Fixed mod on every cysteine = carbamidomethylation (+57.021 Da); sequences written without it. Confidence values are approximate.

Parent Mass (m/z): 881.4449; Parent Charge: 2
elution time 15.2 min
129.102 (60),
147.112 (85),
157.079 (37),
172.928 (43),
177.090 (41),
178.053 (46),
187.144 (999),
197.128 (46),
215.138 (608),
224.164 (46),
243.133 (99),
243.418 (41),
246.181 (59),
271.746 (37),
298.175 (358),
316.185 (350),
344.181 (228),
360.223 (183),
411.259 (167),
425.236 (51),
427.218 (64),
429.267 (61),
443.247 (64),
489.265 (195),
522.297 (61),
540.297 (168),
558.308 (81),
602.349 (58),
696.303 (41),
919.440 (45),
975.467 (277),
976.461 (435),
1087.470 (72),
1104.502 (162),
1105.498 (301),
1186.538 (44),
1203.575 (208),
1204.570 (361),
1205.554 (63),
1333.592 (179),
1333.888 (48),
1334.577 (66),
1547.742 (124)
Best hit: TITLEVEGSDN[+0.9840]IENVK (prob. 95%)
PTMs: deamidation on N11 | Chemical formula: C74H124N18O31 | Theoretical neutral mass: 1760.8680 Da | Intensity explained: 80% | Backbone bonds with an ion: 12 of 15 | Precursor neutral mass: 1760.875 Da | Residues whose order the peaks leave open: T1-I2, S9-N11
Assignments: [(147.112, "y1"), (246.181, "y2"), (360.223, "y3"), (489.265, "y4"), (602.349, "y5"), (919.440, "y8"), (976.461, "y9"), (1105.498, "y10"), (1204.570, "y11"), (1333.592, "y12"), (1547.742, "y14"), (215.138, "b2"), (316.185, "b3"), (429.267, "b4"), (558.308, "b5"), (129.102, "y1-H2O"), (1087.470, "y10-H2O"), (1186.538, "y11-H2O"), (197.128, "b2-H2O"), (298.175, "b3-H2O"), (411.259, "b4-H2O"), (540.297, "b5-H2O"), (187.144, "a2"), (243.133, "LE internal"), (344.181, "TLE internal"), (443.247, "TLEV internal")]

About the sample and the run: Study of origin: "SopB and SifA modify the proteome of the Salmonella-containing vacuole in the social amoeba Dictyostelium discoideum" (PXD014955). Species in the dataset: Dictyostelium discoideum and Salmonella enterica subsp. enterica serovar Typhimurium str. 14028S. Conditions of this sample: fraction: gel slice 1. Protease used: trypsin. Spectra were recorded on Q Exactive using HCD fragmentation.